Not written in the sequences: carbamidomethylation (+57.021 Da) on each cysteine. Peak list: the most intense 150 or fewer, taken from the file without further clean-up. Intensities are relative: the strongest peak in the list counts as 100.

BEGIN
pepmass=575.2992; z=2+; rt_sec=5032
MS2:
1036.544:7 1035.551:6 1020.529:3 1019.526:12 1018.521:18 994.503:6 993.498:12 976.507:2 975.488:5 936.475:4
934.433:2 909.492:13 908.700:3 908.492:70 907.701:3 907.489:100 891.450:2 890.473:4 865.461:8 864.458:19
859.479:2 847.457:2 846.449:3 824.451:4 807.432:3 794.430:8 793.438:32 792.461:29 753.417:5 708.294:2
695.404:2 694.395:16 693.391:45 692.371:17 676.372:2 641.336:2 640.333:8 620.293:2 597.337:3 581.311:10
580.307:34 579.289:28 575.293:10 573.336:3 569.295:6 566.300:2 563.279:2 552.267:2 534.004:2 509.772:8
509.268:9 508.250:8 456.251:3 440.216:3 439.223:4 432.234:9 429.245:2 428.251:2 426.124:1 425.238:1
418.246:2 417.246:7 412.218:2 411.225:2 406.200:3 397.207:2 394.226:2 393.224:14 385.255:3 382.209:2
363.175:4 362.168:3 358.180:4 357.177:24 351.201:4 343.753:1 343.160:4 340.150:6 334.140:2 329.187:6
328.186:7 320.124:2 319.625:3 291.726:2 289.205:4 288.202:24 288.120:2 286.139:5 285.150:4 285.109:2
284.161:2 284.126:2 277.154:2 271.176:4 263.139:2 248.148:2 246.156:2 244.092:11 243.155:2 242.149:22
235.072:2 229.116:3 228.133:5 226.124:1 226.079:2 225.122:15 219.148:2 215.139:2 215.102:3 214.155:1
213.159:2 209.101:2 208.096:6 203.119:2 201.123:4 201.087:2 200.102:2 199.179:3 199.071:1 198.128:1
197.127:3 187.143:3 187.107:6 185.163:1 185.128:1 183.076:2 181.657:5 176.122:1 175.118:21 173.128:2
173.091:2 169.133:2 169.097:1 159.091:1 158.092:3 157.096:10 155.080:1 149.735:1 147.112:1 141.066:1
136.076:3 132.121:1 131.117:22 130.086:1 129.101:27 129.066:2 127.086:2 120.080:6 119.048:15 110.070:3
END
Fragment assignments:
y1 +R 175.118
y2 +A 246.156
y3 +F 393.224
y4 +D 508.250
y5 +A 579.289
y6 +I 692.371
y7^2 +T 397.207
y8 +A 864.458
y9 +E 993.498
b2 +GV 157.096
b3 +E 286.139
b4 +A 357.177
b10 975.488
y1-17 158.092
y8-18 846.449
b5-18 440.216
a2 129.101
parent-18^2 566.300
parent^2 575.293
int. ADF 334.140
imm(F) 120.080
y1 M+1 176.122
b4 M+1 358.180
y3 M+1 394.226
y8-18 M+1 847.457
y8 M+1 865.461
y9 M+1 994.503
Top hit: GVEATIADFAR, probability 0.99
Modified residues: none | Formula: C50H80N14O17 | Monoisotopic mass: 1148.5826 Da | Error: +1.1 ppm | Intensity explained: 23% | Measured neutral mass: 1148.584 Da
Probably mixed in: LQDVLYEIR, 2+, precursor 574.82. Ions: b2 242.149, y2 288.202, y3 417.246, y4 580.307, y5 693.391, y6 792.461, y7 907.489, y8 1035.551

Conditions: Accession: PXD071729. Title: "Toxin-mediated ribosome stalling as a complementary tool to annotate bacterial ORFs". In terms of species, the sample is from Mycobacterium tuberculosis H37Rv. Proteolysis: trypsin. Acquisition was done on Orbitrap Eclipse.